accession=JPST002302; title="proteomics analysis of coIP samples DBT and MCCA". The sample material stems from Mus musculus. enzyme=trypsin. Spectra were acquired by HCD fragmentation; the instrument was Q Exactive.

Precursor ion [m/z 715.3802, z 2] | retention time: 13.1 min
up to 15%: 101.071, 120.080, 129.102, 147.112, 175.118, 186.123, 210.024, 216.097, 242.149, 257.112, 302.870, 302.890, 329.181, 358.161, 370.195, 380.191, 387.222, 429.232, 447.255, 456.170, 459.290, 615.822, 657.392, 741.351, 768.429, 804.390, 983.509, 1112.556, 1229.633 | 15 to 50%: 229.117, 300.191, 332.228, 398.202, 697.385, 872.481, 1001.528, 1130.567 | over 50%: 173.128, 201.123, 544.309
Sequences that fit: {"SLVEESQLPDGKK": "99%"}
PTMs: none
Molecular formula: C61H104N16O23
Theoretical neutral mass: 1428.7460 Da
Error: -0.1 ppm
Backbone bonds with an ion: 9 of 12
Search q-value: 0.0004
Observed mass: 1428.746 Da
Order not shown by the fragments: S1-L2, S6-Q7, G11-K12
Explained peaks: 147.112 is y1, 332.228 is y3, 447.255 is y4, 544.309 is y5, 657.392 is y6, 872.481 is y8, 1001.528 is y9, 1130.567 is y10, 1229.633 is y11, 201.123 is b2, 300.191 is b3, 429.232 is b4, 983.509 is b9, 129.102 is y1-H2O, 768.429 is y7-NH3, 1112.556 is y10-H2O, 173.128 is a2, 186.123 is int(GK), 216.097 is int(SQ), 229.117 is int(VE), 242.149 is int(QL), 329.181 is int(SQL), 358.161 is int(VEE), 398.202 is int(PDGK), 101.071 is Q immonium